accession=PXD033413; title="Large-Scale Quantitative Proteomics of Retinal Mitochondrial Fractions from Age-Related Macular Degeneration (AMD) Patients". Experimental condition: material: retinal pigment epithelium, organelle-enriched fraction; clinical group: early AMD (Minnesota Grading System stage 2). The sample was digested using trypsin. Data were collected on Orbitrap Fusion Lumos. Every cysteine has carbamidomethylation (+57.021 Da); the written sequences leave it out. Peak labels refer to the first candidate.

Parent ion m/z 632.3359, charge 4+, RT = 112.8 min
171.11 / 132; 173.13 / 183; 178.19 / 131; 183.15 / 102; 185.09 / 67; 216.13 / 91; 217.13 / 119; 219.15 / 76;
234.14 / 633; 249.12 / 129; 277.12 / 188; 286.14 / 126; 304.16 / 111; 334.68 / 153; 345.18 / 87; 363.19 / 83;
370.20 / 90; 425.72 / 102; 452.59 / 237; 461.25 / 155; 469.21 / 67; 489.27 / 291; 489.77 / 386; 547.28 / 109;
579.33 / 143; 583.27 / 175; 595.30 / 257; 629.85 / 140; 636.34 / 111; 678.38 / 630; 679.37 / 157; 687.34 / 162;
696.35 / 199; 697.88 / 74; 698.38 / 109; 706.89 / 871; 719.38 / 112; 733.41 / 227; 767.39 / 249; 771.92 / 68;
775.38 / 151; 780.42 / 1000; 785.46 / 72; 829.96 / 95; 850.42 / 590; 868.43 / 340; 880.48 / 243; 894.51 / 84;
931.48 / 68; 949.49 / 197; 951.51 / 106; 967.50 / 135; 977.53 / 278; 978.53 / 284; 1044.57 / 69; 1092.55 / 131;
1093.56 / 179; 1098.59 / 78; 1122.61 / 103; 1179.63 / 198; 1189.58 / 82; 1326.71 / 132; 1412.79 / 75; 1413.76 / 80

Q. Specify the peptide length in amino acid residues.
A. Length: 23 residues.

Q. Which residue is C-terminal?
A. The residue is lysine (K).

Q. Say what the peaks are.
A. 234.14 y(2) +SK; 363.19 y(3) +E; 775.38 y(7); 931.48 y(8) +R; 1044.57 y(9) +L; 579.33 y(10)++ +L; 629.85 y(11)++ +T; 678.38 y(12)++ +P; 452.59 y(12)+++; 1412.79 y(13) +G; 706.89 y(13)++; 780.42 y(14)++ +F; 829.96 y(15)++ +V; 880.48 y(16)++ +T; 469.21 b(4); 583.27 b(5) +N; 696.35 b(6) +L; 767.39 b(7) +A; 868.43 b(8) +T; 967.50 b(9) +V; 216.13 y(2)-H2O; 345.18 y(3)-H2O; 697.88 y(13)-H2O++; 698.38 y(13)-NH3++; 771.92 y(14)-NH3++; 850.42 b(8)-H2O; 425.72 b(8)-H2O++; 949.49 b(9)-H2O; 185.09 int(PS)

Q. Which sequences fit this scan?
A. MSLHNLATVFGPTLLRPSEVESK
Confidence: confident